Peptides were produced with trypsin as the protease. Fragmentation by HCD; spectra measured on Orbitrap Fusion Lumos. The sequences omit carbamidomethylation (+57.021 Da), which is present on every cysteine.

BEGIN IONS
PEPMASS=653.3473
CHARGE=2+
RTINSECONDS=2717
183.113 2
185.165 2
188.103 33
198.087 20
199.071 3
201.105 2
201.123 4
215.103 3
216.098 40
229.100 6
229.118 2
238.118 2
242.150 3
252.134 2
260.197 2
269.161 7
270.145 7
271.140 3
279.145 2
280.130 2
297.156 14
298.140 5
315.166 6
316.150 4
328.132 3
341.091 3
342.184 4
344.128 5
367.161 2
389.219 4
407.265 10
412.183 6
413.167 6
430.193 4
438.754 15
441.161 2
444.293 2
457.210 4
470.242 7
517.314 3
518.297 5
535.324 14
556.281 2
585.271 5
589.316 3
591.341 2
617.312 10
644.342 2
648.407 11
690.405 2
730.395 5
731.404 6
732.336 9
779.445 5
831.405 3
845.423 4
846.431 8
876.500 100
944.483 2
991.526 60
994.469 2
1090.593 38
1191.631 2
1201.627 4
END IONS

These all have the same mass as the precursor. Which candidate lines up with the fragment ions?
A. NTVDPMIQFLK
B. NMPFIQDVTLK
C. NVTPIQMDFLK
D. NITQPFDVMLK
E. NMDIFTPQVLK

Answer: A, NTVDPMIQFLK. The counts of b and y ions that match are 12 for A, 2 for B, 5 for C, 2 for D and 2 for E.

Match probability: 0.99
Peak assignments: 183.113: internal TV-H2O, 188.103: a(2), 198.087: b(2)-H2O, 199.071: b(2)-NH3, 201.105: internal PM-CO, 201.123: internal TV, 215.103: internal VD, 216.098: b(2), 229.100: internal PM, 242.150: internal IQ, 260.197: y(2), 297.156: b(3)-H2O, 298.140: b(3)-NH3, 315.166: b(3), 316.150: internal TVD, 342.184: internal PMI, 344.128: internal DPM, 389.219: internal IQF, 407.265: y(3), 412.183: b(4)-H2O, 413.167: b(4)-NH3, 430.193: b(4), 438.754: y(7)^2+, 457.210: internal DPMI, 470.242: internal PMIQ, 517.314: y(4)-H2O, 518.297: y(4)-NH3, 535.324: y(4), 617.312: internal PMIQF, 644.342: precursor-H2O^2+, 648.407: y(5), 730.395: internal PMIQFL, 779.445: y(6), 876.500: y(7), 991.526: y(8), 1090.593: y(9)